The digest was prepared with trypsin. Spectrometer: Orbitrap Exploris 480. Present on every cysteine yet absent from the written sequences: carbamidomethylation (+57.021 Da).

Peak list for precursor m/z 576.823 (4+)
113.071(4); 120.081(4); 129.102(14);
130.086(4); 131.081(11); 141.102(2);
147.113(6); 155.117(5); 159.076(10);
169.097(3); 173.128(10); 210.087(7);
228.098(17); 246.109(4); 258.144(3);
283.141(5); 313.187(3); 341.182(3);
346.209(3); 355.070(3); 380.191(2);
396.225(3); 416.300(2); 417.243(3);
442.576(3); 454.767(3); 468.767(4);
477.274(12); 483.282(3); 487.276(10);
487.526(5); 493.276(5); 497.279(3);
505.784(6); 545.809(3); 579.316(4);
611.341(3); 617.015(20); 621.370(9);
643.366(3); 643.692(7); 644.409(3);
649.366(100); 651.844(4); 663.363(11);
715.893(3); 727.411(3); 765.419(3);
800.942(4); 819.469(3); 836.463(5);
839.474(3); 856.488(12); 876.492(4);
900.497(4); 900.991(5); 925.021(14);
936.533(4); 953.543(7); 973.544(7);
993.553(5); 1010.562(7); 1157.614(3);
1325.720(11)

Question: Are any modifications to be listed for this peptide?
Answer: No, nothing to report.

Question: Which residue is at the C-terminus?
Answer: Lysine (K).

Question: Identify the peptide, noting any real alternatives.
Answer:
  ASSLPPNALKPAFGPPDKVAAQK (99%)

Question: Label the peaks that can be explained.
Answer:
147.113: y1
346.209: y3
417.243: y4
644.409: y6
856.488: y8
953.543: y9
477.274: y9++
1010.562: y10
505.784: y10++
579.316: y11++
1325.720: y13
663.363: y13++
442.576: y13+++
727.411: y14++
819.469: y16++
876.492: y17++
925.021: y18++
617.015: y18+++
973.544: y19++
649.366: y19+++
159.076: b2
246.109: b3
129.102: y1-H2O
130.086: y1-NH3
258.144: y2-NH3
228.098: b3-H2O
341.182: b4-H2O
715.893: b15-H2O++
131.081: a2
141.102: int. PA-CO
169.097: int. PA
283.141: int. PNA
380.191: int. PPNA
396.225: int. PNAL
493.276: int. PPNAL
621.370: int. PPNALK
120.081: imm F

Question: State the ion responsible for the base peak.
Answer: The ion observed at m/z 649.366 is y19+++. It represents the last 19 residues (PPNALKPAFGPPDKVAAQK), charge 3+.

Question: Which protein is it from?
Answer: Cytochrome c oxidase subunit 13, mitochondrial (COX13, P32799), residues 10 to 32.